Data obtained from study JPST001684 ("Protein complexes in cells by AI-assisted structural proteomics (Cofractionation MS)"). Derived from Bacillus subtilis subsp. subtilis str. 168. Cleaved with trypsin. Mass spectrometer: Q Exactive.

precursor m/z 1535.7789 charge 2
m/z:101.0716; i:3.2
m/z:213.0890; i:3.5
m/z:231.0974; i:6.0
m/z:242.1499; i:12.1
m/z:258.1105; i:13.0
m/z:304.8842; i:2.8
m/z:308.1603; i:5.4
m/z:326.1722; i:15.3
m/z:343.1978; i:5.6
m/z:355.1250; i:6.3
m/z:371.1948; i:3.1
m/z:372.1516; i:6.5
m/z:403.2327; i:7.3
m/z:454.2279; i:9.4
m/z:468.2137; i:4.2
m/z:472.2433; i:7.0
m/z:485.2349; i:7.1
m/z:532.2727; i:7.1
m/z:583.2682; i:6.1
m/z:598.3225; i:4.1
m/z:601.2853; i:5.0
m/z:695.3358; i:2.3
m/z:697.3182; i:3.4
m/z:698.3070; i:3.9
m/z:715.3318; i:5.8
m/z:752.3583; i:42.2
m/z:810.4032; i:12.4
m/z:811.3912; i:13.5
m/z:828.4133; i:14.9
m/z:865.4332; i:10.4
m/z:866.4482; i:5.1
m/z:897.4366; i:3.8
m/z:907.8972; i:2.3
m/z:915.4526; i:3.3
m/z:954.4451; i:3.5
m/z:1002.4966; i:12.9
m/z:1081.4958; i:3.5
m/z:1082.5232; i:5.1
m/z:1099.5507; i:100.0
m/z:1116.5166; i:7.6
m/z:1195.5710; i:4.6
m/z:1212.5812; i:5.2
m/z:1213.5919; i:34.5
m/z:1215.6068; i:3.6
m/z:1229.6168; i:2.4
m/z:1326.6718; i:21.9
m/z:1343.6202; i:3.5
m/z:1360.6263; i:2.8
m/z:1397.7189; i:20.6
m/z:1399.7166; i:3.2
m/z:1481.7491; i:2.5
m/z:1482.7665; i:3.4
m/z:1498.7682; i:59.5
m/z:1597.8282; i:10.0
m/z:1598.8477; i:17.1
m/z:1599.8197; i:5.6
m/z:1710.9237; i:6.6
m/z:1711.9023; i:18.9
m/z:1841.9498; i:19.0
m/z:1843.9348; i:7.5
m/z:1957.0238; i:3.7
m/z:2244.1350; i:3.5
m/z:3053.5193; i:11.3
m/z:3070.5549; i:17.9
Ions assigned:
403.2327: y4
532.2727: y5 +E
695.3358: y6 +Y
752.3583: y7 +G
865.4332: y8 +I
1002.4966: y9 +H
1099.5507: y10 +P
1213.5919: y11 +N
1326.6718: y12 +L
1397.7189: y13 +A
1498.7682: y14 +T
1597.8282: y15 +V
1710.9237: y16 +L
1841.9498: y17 +M
231.0974: b2 +ET
472.2433: b4 +IQ
601.2853: b5 +E
715.3318: b6 +N
828.4133: b7 +L
915.4526: b8 +S
1116.5166: b10 +NS
1229.6168: b11 +L
1360.6263: b12 +M
1082.5232: y10-NH3
1195.5710: y11-H2O
1481.7491: y14-NH3
213.0890: b2-H2O
326.1722: b3-H2O
454.2279: b4-H2O
583.2682: b5-H2O
697.3182: b6-H2O
698.3070: b6-NH3
810.4032: b7-H2O
811.3912: b7-NH3
897.4366: b8-H2O
1212.5812: b11-NH3
1343.6202: b12-NH3
3070.5549: precursor
242.1499: internal IQ
258.1105: internal QE
343.1978: internal TIQ
371.1948: internal IQE
372.1516: internal QEN
485.2349: internal IQEN
101.0716: immonium Q
What it could be:
#1 ETIQENLSNSLMLVTALNPHIGYENAAK: near certain
Formula: C133H216N36O45S
Matched intensity: 83%
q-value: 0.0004
Precursor neutral mass: 3069.543 Da
Residues the ladder does not order: E1-T2, I3-Q4, N9-S10, N25-K28